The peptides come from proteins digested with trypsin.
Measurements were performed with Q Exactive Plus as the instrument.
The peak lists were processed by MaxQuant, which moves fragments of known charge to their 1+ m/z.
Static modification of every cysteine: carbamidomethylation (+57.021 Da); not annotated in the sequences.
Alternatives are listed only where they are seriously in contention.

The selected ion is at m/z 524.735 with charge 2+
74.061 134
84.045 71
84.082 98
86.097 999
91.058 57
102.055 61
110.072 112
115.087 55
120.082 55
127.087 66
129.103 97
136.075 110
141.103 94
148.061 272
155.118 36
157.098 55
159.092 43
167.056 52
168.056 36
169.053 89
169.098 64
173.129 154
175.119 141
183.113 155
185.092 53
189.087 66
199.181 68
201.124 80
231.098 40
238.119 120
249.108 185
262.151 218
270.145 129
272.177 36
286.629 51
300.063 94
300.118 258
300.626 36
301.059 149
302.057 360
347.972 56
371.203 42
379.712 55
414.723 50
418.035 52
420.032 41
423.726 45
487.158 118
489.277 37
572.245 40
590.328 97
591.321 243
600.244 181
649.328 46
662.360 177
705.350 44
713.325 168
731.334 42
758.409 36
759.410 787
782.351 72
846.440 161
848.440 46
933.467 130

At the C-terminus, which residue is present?
Glutamate (E)

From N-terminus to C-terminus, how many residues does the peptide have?
The peptide has 9 residues.

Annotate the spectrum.
148.06,y1+
249.11,y2+
487.16,b4+
600.24,b5+
300.63,b5++
713.33,b6+
231.10,y2-H2O+
649.33,b6-CH4SO+
782.35,b7-H2O+
572.25,a5+
74.06,imm(T)
84.05,imm(E-H2O)
86.10,imm(L/I)
102.06,imm(E)
110.07,imm(H)

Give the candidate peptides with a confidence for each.
HSM[Oxidation]DLLSTE
Probability correct: 98%